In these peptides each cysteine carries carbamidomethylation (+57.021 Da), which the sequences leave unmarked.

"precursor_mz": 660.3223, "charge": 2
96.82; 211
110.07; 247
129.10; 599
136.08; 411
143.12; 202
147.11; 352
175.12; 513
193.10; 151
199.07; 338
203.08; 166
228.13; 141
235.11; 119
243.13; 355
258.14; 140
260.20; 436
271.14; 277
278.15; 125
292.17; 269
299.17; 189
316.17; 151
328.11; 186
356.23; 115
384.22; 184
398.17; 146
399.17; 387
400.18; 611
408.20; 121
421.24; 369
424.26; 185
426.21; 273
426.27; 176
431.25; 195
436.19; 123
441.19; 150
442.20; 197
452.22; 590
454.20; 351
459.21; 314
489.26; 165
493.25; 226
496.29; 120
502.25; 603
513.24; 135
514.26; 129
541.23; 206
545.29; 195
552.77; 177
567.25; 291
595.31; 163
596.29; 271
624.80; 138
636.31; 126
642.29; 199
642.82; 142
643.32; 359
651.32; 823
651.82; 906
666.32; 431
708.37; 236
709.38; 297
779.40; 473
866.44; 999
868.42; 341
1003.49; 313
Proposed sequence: AGSTHSLVDYNR
Certainty: very high
Also possible: -
Molecular formula: C55H86N18O20 | Calculated monoisotopic mass: 1318.6266 Da | Share of listed intensity explained: 48% | Precursor neutral mass: 1318.630 Da
Fragment annotation: [(110.07, "Imm-H"), (136.08, "Imm-Y"), (175.12, "y1"), (426.21, "a5"), (436.19, "b5-H2O"), (452.22, "y3"), (454.20, "b5"), (493.25, "y8-H2O²⁺"), (502.25, "y8²⁺"), (513.24, "a6"), (541.23, "b6"), (552.77, "y9²⁺"), (567.25, "y4"), (596.29, "y10²⁺"), (624.80, "y11²⁺"), (636.31, "b7-H2O"), (651.32, "p-H2O²⁺"), (651.82, "p-H2O²⁺ M+1"), (666.32, "y5"), (779.40, "y6"), (866.44, "y7"), (868.42, "b9"), (1003.49, "y8")]

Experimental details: Conditions of this sample: organism: Synechococcus; treatment: cyanophage infection. Enzymatic digestion was performed using trypsin. Precursors were fragmented using HCD; instrument: Q Exactive.